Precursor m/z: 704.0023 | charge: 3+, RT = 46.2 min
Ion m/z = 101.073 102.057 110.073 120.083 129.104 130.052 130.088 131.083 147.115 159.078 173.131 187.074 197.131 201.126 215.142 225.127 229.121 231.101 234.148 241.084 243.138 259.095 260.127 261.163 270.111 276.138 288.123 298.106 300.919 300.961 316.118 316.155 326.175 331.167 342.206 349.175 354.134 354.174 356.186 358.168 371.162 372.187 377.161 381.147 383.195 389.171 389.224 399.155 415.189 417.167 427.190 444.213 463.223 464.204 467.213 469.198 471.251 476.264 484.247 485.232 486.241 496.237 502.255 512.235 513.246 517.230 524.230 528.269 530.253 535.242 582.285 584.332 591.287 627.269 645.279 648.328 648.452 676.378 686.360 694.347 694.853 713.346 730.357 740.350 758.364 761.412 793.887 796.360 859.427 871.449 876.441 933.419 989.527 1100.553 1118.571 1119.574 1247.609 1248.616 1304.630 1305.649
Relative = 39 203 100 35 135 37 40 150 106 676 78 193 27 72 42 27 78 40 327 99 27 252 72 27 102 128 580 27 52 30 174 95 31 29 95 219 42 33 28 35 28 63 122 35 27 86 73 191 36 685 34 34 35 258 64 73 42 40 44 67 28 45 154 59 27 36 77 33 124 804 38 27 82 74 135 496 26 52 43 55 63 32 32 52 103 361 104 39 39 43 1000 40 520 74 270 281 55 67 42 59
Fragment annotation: [(101.07, "imm. Q"), (102.06, "imm. E"), (110.07, "imm. H"), (120.08, "imm. F"), (129.10, "y1-H2O"), (130.09, "y1-NH3"), (147.12, "y1"), (260.13, "y4^2"), (377.16, "b3"), (467.21, "y7^2"), (496.24, "a4"), (524.23, "b4"), (793.89, "y13^2"), (796.36, "y6"), (933.42, "y7")]
Proposed sequence: [Gln->pyro-Glu]-QQHFPNLDTIHNYEQDK
Reliability: good, 90%
Calculated mass: 2108.9552 Da; Error: +14.2 ppm; Cleavages seen: 6 of 16; Measured neutral mass: 2108.985 Da; Order not fixed by the main ion series: Q1-H3, P5-I10, N12-Y13, E14-D16
Probably co-isolated: TGEEIDLIADDSK [z=2] - b2 159.08, y2 234.15, b3 288.12, y3 349.18, b4 417.17, y4 464.20, b5 530.25, y5 535.24, b6 645.28, y6 648.33, b7 758.36, y7 761.41, b8 871.45, y8 876.44, y9 989.53, y10 1118.57, y11 1247.61

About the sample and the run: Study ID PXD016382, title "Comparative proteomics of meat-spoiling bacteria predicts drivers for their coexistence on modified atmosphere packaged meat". Proteins were proteolysed with trypsin. Note that the data were acquired on Q Exactive HF-X with HCD fragmentation.